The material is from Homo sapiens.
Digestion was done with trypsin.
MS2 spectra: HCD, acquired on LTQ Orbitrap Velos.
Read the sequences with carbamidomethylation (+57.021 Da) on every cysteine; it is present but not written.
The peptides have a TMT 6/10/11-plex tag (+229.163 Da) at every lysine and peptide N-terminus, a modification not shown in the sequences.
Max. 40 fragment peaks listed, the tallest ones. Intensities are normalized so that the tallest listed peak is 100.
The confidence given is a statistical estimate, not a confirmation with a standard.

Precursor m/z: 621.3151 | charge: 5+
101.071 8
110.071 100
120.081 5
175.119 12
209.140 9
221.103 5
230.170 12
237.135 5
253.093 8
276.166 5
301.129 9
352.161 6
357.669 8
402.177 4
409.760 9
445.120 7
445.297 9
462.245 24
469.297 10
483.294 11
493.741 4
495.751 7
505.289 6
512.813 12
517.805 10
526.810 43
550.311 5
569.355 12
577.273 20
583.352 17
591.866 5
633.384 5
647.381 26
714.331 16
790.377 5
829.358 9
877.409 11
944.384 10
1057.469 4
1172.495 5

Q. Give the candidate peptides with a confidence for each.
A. SKGSFSIQHTYHVDIN(+0.98)DHDWTR (almost certain)

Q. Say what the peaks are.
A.
  175.119 y1+
  276.166 y2+
  462.245 y3+
  577.273 y4+
  714.331 y5+
  357.669 y5++
  829.358 y6+
  944.384 y7+
  1057.469 y8+
  1172.495 y9+
  409.760 b4++
  483.294 b5++
  526.810 b6++
  583.352 b7++
  647.381 b8++
  517.805 b6-H2O++
  209.140 internal-HV-CO
  237.135 internal-HV
  253.093 internal-DH
  301.129 internal-YH
  352.161 internal-HVD
  402.177 internal-HTY
  101.071 imm(Q)
  110.071 imm(H)
  120.081 imm(F)
  230.170 whole tag

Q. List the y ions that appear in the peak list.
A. y1, y2, y3, y4, y5, y6, y7, y8 and y9.

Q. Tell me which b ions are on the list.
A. b4, b5, b6, b7 and b8.

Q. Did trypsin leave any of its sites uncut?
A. It contains 1, located after K2.